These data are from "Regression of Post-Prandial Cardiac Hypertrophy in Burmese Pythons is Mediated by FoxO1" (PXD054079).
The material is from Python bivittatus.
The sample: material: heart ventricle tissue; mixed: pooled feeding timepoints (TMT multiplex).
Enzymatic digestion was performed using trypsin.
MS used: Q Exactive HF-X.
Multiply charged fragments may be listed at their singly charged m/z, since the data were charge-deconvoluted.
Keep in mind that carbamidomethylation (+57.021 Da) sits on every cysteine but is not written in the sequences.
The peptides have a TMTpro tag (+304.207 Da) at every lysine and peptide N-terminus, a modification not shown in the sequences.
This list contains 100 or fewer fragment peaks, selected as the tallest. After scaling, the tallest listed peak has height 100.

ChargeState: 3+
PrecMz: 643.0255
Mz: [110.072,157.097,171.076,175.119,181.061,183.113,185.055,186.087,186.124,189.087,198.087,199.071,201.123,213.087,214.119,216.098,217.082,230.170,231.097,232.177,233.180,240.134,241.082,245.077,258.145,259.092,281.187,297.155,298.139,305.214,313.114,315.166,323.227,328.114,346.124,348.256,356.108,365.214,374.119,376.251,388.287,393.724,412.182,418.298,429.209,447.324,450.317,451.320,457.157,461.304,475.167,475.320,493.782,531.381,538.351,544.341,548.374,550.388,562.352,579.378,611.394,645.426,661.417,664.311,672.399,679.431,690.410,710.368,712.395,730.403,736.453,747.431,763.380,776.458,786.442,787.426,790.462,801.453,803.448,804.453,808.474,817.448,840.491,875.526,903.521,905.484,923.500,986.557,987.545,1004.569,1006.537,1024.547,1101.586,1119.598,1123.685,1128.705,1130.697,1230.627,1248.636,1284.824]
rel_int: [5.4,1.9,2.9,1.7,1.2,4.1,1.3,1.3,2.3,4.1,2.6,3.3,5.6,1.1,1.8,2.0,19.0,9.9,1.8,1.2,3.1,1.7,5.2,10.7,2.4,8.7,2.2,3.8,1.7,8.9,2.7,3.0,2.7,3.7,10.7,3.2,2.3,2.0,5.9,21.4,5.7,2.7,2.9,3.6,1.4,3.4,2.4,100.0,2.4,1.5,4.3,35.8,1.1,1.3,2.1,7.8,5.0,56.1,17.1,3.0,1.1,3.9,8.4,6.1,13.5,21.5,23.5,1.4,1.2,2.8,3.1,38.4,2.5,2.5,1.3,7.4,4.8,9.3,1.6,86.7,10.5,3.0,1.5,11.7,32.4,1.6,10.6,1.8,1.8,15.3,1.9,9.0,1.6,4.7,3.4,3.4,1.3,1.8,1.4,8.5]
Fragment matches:
  451.320 y1+ +K
  550.388 y2+ +V
  679.431 y3+ +E
  808.474 y4+ +E
  923.500 y5+ +D
  1024.547 y6+ +T
  376.251 b1+ +A
  475.320 b2+ +V
  562.352 b3+ +S
  690.410 b4+ +Q
  747.431 b5+ +G
  804.453 b6+ +G
  903.521 b7+ +V
  1004.569 b8+ +T
  1119.598 b9+ +D
  1248.636 b10+ +E
  661.417 y3-H2O+
  790.462 y4-H2O+
  905.484 y5-H2O+
  1006.537 y6-H2O+
  544.341 b3-H2O+
  672.399 b4-H2O+
  730.403 b5-NH3+
  786.442 b6-H2O+
  787.426 b6-NH3+
  986.557 b8-H2O+
  987.545 b8-NH3+
  1101.586 b9-H2O+
  1230.627 b10-H2O+
  348.256 a1+
  447.324 a2+
  776.458 a6+
  875.526 a7+
  157.097 int. GV
  183.113 int. VT-H2O
  186.087 int. QG
  189.087 int. TD-CO
  198.087 int. SQ-H2O
  199.071 int. TD-H2O
  201.123 int. VT
  214.119 int. GGV
  216.098 int. SQ
  217.082 int. TD
  231.097 int. EE-CO
  240.134 int. GVT-H2O
  241.082 int. EE-H2O
  245.077 int. DE
  258.145 int. GVT
  259.092 int. EE
  297.155 int. VSQ-H2O
  315.166 int. VSQ
  328.114 int. TDE-H2O
  346.124 int. TDE
  356.108 int. DEE-H2O
  374.119 int. DEE
  475.167 int. TDEE
  305.214 whole tag
Best candidate: AVSQGGVTDEEVK
Reliability: very high
Lower-ranked matches: none in contention
Theoretical neutral mass: 1926.0555 Da | Precursor mass error: -0.4 ppm | Share of listed intensity explained: 84% | Source protein: Cytochrome b-c1 complex subunit 2, mitochondrial (LOC103062051, A0A9F5IWR1) | Species: Python bivittatus | Precursor neutral mass: 1926.055 Da